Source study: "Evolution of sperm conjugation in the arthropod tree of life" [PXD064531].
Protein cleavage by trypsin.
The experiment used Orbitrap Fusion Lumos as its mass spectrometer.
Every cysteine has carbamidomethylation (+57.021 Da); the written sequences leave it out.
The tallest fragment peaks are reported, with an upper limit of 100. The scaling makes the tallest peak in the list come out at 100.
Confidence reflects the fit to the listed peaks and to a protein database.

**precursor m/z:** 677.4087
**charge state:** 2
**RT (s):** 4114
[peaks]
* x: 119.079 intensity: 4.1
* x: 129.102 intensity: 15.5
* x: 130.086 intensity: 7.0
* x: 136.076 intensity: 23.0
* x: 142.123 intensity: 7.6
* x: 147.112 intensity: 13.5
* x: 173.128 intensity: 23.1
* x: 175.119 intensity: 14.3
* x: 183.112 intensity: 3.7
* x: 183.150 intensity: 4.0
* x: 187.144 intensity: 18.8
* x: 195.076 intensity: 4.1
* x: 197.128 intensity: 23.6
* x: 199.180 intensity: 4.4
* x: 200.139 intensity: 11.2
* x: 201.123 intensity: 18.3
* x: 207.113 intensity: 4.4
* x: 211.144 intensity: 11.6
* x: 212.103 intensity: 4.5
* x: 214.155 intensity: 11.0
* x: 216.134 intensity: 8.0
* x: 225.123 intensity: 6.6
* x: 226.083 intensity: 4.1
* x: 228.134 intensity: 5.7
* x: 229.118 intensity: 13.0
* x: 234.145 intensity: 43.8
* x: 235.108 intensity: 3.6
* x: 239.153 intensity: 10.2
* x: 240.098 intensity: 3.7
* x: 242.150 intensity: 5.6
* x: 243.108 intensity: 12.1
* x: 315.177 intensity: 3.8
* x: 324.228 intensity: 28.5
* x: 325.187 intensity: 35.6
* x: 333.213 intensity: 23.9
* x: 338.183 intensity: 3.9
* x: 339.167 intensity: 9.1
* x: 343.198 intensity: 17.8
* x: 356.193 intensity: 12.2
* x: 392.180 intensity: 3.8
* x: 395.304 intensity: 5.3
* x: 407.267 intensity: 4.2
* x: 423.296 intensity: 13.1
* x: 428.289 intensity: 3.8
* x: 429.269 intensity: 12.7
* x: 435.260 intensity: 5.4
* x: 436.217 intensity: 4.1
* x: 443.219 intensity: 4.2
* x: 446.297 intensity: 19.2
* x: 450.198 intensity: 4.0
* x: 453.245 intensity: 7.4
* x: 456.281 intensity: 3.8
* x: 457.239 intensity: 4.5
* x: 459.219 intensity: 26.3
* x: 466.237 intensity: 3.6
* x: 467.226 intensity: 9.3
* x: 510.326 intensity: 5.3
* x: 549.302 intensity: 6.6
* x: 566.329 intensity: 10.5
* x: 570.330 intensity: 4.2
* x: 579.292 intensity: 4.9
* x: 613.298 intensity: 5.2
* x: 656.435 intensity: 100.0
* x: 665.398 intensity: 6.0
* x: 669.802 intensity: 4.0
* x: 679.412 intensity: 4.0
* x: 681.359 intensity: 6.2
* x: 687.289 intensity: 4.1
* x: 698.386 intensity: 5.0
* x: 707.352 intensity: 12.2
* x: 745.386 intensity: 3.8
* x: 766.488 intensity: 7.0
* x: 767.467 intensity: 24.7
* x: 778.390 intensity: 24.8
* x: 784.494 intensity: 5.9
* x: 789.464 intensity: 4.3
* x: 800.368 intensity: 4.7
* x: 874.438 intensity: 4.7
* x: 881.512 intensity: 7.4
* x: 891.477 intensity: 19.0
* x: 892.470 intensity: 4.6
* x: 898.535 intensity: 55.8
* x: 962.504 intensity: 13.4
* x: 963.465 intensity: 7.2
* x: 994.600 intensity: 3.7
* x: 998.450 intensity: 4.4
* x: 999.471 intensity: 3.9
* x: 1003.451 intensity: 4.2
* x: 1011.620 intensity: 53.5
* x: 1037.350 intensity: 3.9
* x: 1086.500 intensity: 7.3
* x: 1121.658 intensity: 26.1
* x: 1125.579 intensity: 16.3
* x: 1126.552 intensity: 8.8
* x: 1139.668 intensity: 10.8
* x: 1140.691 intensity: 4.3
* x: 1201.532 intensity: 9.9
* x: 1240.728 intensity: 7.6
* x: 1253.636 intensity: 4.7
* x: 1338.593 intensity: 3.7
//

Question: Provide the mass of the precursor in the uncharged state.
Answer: In daltons, 1352.803, from (m/z − 1.00728) × 2.

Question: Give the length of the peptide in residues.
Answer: Peptide length = 12 residues.

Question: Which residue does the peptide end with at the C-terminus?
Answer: It is lysine (K).

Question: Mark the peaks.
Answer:
| m/z | ion |
|---|---|
| 656.435 | y(6) |
| 898.535 | y(8) |
| 1011.620 | y(9) |
| 234.145 | y(2) |
| 325.187 | b(3)-H2O |
| 324.228 | int PLL |
| 1121.658 | y(10)-H2O |
| 767.467 | y(7)-NH3 |
| 333.213 | y(3) |
| 197.128 | b(2)-H2O |
| 446.297 | y(4) |
| 187.144 | a(2) |
| 343.198 | b(3) |
| 129.102 | y(1)-H2O |
| 147.112 | y(1) |
| 423.296 | int PLLV |
| 429.269 | y(4)-NH3 |
| 356.193 | int QLN |
| 243.108 | int NQ |
| 211.144 | int PL |
| 200.139 | int LN-CO |
| 214.155 | int QL-CO |
| 1139.668 | y(10) |
| 216.134 | y(2)-H2O |
| 1240.728 | y(11) |
| 881.512 | y(8)-NH3 |
| 453.245 | int LNQP |
| 130.086 | y(1)-NH3 |
| 766.488 | y(7)-H2O |
| 681.359 | b(6)-NH3 |
| 784.494 | y(7) |
| 228.134 | int LN |
| 242.150 | int QL |
| 510.326 | int PLLVS |
| 698.386 | b(6) |
| 457.239 | int TQLN |
| 570.330 | b(5) |
| 183.150 | int PL-CO |
| 456.281 | b(4) |
| 428.289 | y(4)-H2O |
| 994.600 | y(9)-NH3 |

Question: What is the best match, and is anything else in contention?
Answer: ITQLNQPLLVSK
Assignment confidence: 0.99
Likely interfering peptide: VEYALAQMTTAR/2 at m/z 677.35, with y(1) 175.119, b(2) 229.118, b(3) 392.180, y(5) 579.292, y(6) 707.352, y(7) 778.390, y(8) 891.477, y(9) 962.504, y(10) 1125.579